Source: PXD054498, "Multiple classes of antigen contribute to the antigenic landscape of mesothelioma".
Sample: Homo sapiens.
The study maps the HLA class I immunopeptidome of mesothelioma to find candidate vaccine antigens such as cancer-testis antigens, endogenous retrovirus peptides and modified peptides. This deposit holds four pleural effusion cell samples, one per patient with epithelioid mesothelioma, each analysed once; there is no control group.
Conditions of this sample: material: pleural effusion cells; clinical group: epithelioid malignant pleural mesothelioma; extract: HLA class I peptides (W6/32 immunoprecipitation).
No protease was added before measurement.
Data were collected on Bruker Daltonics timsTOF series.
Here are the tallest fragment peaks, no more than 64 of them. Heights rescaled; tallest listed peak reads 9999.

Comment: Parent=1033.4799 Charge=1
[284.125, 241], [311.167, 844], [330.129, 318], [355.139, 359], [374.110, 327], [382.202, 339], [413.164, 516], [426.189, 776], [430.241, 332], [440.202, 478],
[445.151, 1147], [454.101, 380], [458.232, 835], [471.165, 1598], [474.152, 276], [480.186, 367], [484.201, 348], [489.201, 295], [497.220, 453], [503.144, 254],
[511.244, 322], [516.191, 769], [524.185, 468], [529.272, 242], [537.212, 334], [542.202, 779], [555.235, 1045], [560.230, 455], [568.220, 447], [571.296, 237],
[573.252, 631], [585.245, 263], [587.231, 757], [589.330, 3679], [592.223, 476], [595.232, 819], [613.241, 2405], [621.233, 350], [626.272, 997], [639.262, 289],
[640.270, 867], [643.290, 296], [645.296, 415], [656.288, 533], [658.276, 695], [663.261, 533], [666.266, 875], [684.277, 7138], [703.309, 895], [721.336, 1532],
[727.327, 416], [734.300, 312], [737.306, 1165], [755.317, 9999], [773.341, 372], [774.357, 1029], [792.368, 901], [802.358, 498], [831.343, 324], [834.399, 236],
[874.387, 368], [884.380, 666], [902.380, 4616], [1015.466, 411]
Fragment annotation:
* 589.330 = y6
* 330.129 = b3
* 445.151 = b4
* 542.202 = b5
* 613.241 = b6
* 684.277 = b7
* 755.317 = b8
* 902.380 = b9
* 524.185 = b5-H2O
* 595.232 = b6-H2O
* 666.266 = b7-H2O
* 737.306 = b8-H2O
* 884.380 = b9-H2O
* 585.245 = a6
* 656.288 = a7
* 727.327 = a8
* 874.387 = a9
* 1015.466 = p-H2O
* 284.125 = int(DPA)
* 311.167 = int(PAAA)
* 374.110 = int(EED)
* 413.164 = int(EDPA)
* 458.232 = int(PAAAF)
* 471.165 = int(EEDP)
Peptide call: AEEDPAAAFL
Confidence in the match: 0.99
Modifications: none
Elemental formula: C46H68N10O17
Calculated monoisotopic mass: 1032.4764 Da
Precursor error: -3.6 ppm
Bonds covered: 7 of 9
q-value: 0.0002
Precursor neutral mass: 1032.473 Da
Residues the ladder does not order: A1-E3